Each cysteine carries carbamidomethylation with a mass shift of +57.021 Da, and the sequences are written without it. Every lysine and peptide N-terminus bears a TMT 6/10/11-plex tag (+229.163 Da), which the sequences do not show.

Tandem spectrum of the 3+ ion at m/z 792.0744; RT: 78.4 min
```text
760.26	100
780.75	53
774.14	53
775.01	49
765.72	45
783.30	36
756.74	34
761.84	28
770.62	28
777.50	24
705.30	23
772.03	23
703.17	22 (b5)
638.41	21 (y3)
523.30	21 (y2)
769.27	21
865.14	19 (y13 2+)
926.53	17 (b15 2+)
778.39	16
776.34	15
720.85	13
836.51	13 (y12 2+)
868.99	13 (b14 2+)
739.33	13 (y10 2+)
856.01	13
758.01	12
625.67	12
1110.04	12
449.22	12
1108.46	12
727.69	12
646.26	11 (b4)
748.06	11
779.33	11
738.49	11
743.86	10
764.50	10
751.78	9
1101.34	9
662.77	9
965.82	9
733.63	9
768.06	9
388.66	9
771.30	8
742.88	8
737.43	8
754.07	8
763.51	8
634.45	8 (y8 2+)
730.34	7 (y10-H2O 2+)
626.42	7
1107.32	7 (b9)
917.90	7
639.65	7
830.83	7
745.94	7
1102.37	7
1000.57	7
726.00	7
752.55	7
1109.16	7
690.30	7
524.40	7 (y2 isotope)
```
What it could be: {"ESAEGPPPLYNTNHDFK": "strong"}
Elemental formula: C101[13C]8H162N24[15N]2O33; Monoisotopic mass: 2373.2007 Da; Precursor mass error: +0.3 ppm; Intensity explained: 17%; Bond coverage: 6 of 16; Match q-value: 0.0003; From protein: Forkhead box protein J2 (FOXJ2, Q9P0K8); Species: Homo sapiens; Neutral mass: 2373.201 Da

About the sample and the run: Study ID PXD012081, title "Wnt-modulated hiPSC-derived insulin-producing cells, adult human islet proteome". Sample from Homo sapiens. Sample details: run type: fraction series; material: hiPSC-derived pancreatic endocrine cells and adult pancreatic islets (mixed in TMT pool); extract: basic pH reversed-phase peptide fraction. Proteins were subjected to digestion with trypsin. Instrument: Orbitrap Fusion (fragmentation by CID). Low-resolution MS/MS; allow 0.5 m/z on fragment masses.